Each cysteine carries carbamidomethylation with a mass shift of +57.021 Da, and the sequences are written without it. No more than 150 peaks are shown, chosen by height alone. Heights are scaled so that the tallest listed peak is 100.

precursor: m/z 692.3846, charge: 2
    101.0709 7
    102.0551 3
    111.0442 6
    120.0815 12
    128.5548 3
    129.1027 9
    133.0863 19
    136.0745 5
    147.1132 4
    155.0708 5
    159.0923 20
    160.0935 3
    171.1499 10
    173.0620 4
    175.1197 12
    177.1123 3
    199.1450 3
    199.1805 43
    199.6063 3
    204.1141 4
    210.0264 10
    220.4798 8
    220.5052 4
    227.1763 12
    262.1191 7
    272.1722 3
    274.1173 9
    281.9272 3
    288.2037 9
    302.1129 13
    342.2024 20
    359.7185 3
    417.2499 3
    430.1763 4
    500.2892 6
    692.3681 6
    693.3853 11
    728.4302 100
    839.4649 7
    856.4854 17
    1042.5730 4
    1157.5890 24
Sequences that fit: {"LLDWQPTIELR": "99%"}
Modifications: none
Chemical formula: C64H102N16O18
Calculated mass: 1382.7558 Da
Explained intensity: 68%
Cleavages seen: 7 of 10
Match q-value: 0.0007
Observed mass: 1382.755 Da
Peaks accounted for:
101.0709 → imm. Q
102.0551 → imm. E
159.0923 → imm. W
160.0935 → imm. W+i
175.1197 → y(1)
199.1805 → a(2)
227.1763 → b(2)
274.1173 → internal-DW-28
288.2037 → y(2)
302.1129 → internal-DW
342.2024 → b(3)
417.2499 → y(3)
430.1763 → internal-DWQ
728.4302 → y(6)
839.4649 → y(7)-17
856.4854 → y(7)
1042.5730 → y(8)
1157.5890 → y(9)

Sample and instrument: The protein sample was treated with trypsin for digestion. Spectra were acquired on Orbitrap Fusion. Peaks come from MaxQuant's processed lists, in which most multiply charged fragments are given as 1+.